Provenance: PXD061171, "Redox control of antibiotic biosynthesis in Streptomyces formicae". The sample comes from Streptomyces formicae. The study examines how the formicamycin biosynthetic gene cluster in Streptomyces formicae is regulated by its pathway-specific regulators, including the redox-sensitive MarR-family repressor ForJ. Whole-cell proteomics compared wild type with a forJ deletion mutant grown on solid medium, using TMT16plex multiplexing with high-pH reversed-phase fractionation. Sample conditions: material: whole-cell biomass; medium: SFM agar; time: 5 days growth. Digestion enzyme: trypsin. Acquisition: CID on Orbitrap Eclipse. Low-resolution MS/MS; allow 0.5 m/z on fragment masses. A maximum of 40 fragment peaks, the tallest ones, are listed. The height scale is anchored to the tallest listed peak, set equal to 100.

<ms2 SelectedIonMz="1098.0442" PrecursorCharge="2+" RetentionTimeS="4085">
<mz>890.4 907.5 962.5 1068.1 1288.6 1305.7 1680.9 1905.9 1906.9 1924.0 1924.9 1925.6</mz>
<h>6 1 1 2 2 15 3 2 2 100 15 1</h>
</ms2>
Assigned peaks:
907.5: b6
1305.7: b9 +PWD
1680.9: b12 +FVE
1924.0: b15 +AGD
1905.9: b15-H2O
1906.9: b15-NH3
1924.9: b15 13C
Plausible peptides:
#1 (+304.21)-SSANSRPWDFVEAGDPR (prob. 90%)
PTMs: a TMTpro tag on the N-terminus
Molecular formula: C89[13C]7H144N26[15N]2O31
Monoisotopic mass: 2194.0728 Da
Explained intensity: 92%
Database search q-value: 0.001
Protein: glycerophosphodiester phosphodiesterase (KY5_1352c, A0A291Q3N0)
Protein positions: 262-278
Observed mass: 2194.074 Da
Peptide ends: one end was not made by the enzyme
Stretches of unproven order: S1-R6, P7-D9, F10-E12, A13-D15, P16-R17